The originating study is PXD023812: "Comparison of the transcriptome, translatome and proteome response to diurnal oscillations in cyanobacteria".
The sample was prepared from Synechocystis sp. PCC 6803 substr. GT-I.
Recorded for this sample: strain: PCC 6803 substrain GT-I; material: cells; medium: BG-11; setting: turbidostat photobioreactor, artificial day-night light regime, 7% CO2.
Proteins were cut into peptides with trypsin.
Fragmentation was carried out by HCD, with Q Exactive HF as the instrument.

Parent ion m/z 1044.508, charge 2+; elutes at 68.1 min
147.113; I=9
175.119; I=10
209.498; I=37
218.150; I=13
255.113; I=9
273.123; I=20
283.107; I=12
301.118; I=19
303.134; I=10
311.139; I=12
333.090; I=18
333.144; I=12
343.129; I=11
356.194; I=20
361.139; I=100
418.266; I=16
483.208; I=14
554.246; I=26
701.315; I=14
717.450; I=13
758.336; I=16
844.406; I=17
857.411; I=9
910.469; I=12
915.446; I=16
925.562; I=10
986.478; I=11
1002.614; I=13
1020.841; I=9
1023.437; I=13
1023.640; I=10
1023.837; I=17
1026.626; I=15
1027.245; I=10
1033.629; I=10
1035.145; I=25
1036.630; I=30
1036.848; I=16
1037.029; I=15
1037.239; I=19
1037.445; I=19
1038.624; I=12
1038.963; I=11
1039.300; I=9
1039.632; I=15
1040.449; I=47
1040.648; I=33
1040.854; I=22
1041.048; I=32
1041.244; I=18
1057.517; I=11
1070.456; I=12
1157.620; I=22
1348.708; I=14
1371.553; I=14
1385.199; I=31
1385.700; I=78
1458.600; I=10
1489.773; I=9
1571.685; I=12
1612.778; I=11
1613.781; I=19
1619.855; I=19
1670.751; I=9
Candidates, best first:
  C(pyrocam)RDLLNAEDWDSLVSLAK - very low
Labelled peaks: 147.113 -> y1, 218.150 -> y2, 418.266 -> y4, 717.450 -> y7, 1070.456 -> b9, 1371.553 -> b11, 1458.600 -> b12, 1571.685 -> b13, 1670.751 -> b14